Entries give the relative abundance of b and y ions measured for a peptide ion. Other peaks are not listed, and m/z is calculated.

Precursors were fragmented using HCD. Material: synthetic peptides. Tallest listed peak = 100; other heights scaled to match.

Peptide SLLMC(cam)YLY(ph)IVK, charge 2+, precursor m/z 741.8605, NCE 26
147.113 32 y1
201.123 83 b2
314.207 71 b3
445.248 8 b4
519.740 20 y7++
585.260 45 y8++
602.295 21 y4
641.802 59 y9++
715.379 30 y5
878.442 70 y6
1038.473 93 y7
1169.513 100 y8
1282.598 30 y9

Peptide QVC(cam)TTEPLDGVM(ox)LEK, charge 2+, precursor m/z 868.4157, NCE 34
147.113 10 y1
228.134 24 b2
276.155 9 y2
388.165 18 b3
389.239 10 y3
489.213 3 b4
509.268 6 y9++
536.275 23 y4
635.343 4 y5
692.365 32 y6
807.392 19 y7
920.476 6 y8
1017.529 100 y9
1101.488 1 b10
1146.571 15 y10
1247.619 14 y11
1348.667 11 y12
1508.697 10 y13

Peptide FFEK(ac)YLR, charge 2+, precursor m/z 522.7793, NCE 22
175.119 12 y1
288.203 7 y2
295.144 42 b2
375.711 9 y5++
424.187 9 b3
449.245 22 y6++
451.266 16 y3
594.292 6 b4
621.372 25 y4
750.414 100 y5
757.356 4 b5
870.440 5 b6
897.483 19 y6

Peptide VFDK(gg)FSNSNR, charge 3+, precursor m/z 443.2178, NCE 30
175.119 15 y1
247.144 12 b2
289.162 7 y2
376.194 35 y3
483.741 21 y7++
490.237 51 y4
541.255 14 y8++
577.269 99 y5
604.309 3 b4
614.789 13 y9++
724.337 100 y6
966.475 6 y7
1081.502 5 y8

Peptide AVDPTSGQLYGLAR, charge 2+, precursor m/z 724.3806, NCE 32
171.113 53 b2
175.119 10 y1
246.156 13 y2
286.140 31 b3
359.240 5 y3
416.262 36 y4
484.240 2 b5
533.288 2 y10++
571.272 3 b6
579.325 49 y5
581.814 100 y11++
639.328 10 y12++
692.409 37 y6
756.352 3 b8
820.468 21 y7
869.436 2 b9
877.489 63 y8
964.521 86 y9
1032.500 1 b10
1065.569 44 y10
1162.621 74 y11
1277.648 27 y12

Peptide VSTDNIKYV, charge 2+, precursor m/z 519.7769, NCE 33
118.086 27 y1
187.108 68 b2
281.150 59 y2
318.689 1 y5++
403.182 5 b4
409.245 100 y3
426.727 5 y7++
461.237 5 b8++
470.243 1 y8++
517.225 9 b5
522.329 16 y4
630.309 14 b6
636.372 23 y5
751.398 26 y6
758.404 3 b7
852.446 37 y7
921.468 15 b8
939.478 67 y8

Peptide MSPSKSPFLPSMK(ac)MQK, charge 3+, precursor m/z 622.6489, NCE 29
147.113 8 y1
219.080 25 b2
406.212 7 y3
446.225 89 y7++
502.767 4 y8++
576.317 9 y4
618.292 5 b6
707.358 9 y5
732.391 2 y12++
775.907 3 y13++
794.390 21 y6
824.433 24 y14++
862.413 17 b8
867.950 8 y15++
891.443 100 y7
975.497 10 b9
1004.527 5 y8
1248.648 12 y10
1335.680 5 y11

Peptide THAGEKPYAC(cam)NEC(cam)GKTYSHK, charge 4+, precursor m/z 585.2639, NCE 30
147.113 13 y1
239.114 70 b2
310.151 22 b3
361.185 4 b7++
410.719 4 y7++
490.735 9 y8++
496.215 9 b5
534.267 4 y4
572.249 24 y14+++
612.277 4 y10++
614.947 4 y15+++
615.272 9 b11++
624.310 9 b6
635.315 15 y5
676.968 17 y17+++
679.793 4 b12++
692.293 9 y11++
700.647 100 y18+++
727.811 20 y12++
731.314 7 b19+++
809.343 13 y13++
820.431 4 y7
857.869 35 y14++
980.462 7 y8

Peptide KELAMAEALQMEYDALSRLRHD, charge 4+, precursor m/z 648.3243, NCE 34
134.045 13 y1
258.145 4 b2
271.104 8 y2
322.675 2 b6++
371.229 3 b3
387.197 10 b7++
392.215 4 y6++
422.715 8 b8++
442.266 9 b4
484.275 33 y8++
541.789 10 y9++
543.287 2 b10++
573.307 16 b5
623.320 38 y10++
644.344 18 b6
687.842 56 y11++
753.362 100 y12++
754.860 8 b13++
773.386 35 b7
783.422 2 y6
817.391 64 y13++
844.423 47 b8
873.933 14 y14++
909.452 9 y15++
957.507 10 b9
1085.566 4 b10

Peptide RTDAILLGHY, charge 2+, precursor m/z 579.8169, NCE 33
182.081 10 y1
319.140 30 y2
335.698 3 b6++
373.183 11 b3
376.162 18 y3
392.240 2 b7++
444.220 5 b4
489.280 16 b9++
557.304 14 b5
602.330 4 y5
670.388 28 b6
783.472 28 b7
786.451 7 y7
840.494 100 b8
977.553 3 b9

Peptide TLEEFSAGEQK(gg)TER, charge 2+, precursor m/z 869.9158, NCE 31
175.119 11 y1
215.139 38 b2
304.162 7 y2
344.182 20 b3
405.209 14 y3
473.224 21 b4
481.239 4 y7++
516.757 2 y8++
560.273 6 y9++
620.293 5 b5
633.807 6 y10++
647.347 9 y4
707.325 3 b6
762.850 8 y12++
775.406 20 y5
778.362 2 b7
904.448 15 y6
961.470 85 y7
1032.507 58 y8
1119.539 100 y9
1266.607 47 y10
1395.650 24 y11
1524.693 18 y12